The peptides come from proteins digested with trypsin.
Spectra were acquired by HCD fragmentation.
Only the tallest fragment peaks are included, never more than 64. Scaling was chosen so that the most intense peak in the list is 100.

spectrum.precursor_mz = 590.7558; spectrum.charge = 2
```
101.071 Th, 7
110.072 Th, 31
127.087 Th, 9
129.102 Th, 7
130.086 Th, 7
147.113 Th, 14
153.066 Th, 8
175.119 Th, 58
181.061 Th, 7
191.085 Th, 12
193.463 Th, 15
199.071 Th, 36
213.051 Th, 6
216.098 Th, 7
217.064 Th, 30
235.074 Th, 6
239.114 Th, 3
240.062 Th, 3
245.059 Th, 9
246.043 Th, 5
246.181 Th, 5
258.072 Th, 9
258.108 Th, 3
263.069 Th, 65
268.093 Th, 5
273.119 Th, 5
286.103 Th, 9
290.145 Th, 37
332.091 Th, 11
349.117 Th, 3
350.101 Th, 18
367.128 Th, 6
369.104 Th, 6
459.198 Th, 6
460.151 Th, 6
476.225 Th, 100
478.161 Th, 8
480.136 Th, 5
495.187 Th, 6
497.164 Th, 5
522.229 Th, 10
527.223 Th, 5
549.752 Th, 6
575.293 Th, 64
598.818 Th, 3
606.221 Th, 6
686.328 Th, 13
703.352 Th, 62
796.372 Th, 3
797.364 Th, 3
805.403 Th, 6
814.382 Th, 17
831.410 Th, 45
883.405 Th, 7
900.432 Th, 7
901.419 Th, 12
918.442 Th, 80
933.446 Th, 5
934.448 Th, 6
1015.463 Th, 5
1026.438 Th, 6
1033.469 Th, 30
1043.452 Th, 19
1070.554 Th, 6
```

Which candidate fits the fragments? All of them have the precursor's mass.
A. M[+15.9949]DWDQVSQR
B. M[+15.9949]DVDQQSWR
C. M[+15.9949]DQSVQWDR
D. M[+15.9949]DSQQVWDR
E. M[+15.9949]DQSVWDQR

Option D. Matched b and y fragment ions: 4 for A, 4 for B, 8 for C, 12 for D and 6 for E.

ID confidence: high, 99%
Ion assignments:
m/z 175.119: y1
m/z 290.145: y2
m/z 476.225: y3
m/z 575.293: y4
m/z 703.352: y5
m/z 831.410: y6
m/z 918.442: y7
m/z 1033.469: y8
m/z 263.069: b2
m/z 350.101: b3
m/z 478.161: b4
m/z 606.221: b5
m/z 273.119: y2-17
m/z 459.198: y3-17
m/z 686.328: y5-17
m/z 814.382: y6-17
m/z 900.432: y7-18
m/z 901.419: y7-17
m/z 1015.463: y8-18
m/z 199.071: b2-64
m/z 245.059: b2-18
m/z 286.103: b3-64
m/z 332.091: b3-18
m/z 460.151: b4-18
m/z 235.074: a2
m/z 216.098: int. SQ
m/z 101.071: immonium Q